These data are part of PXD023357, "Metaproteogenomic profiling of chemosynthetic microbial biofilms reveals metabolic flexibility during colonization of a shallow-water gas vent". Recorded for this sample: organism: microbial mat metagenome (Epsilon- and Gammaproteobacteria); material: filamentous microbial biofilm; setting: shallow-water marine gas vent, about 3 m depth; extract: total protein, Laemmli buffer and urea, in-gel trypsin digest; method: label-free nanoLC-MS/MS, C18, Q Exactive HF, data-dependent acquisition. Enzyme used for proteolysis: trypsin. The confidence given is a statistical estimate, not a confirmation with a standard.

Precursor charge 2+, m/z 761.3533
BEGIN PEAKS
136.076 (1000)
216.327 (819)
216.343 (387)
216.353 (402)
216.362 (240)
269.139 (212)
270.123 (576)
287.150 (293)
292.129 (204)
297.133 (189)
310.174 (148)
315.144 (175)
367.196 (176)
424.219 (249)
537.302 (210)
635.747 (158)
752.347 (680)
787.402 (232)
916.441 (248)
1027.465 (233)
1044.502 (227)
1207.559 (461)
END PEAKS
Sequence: QWYQESYLGGYK (confidence 0.99)
Error: -1.0 ppm
Intensity explained: 63%
Neutral mass: 1520.692 Da
Residues the ladder does not order: Q1-W2, S6-Y7, Y11-K12
Interpreted peaks: 136.076 immonium Y, 752.347 parent-H2O^2, 1207.559 y10, 287.150 a2, 424.219 y4, 916.441 y8, 1027.465 y9-NH3, 787.402 y7, 1044.502 y9, 537.302 y5, 292.129 internal YQ, 297.133 b2-H2O, 367.196 y3, 315.144 b2, 310.174 y2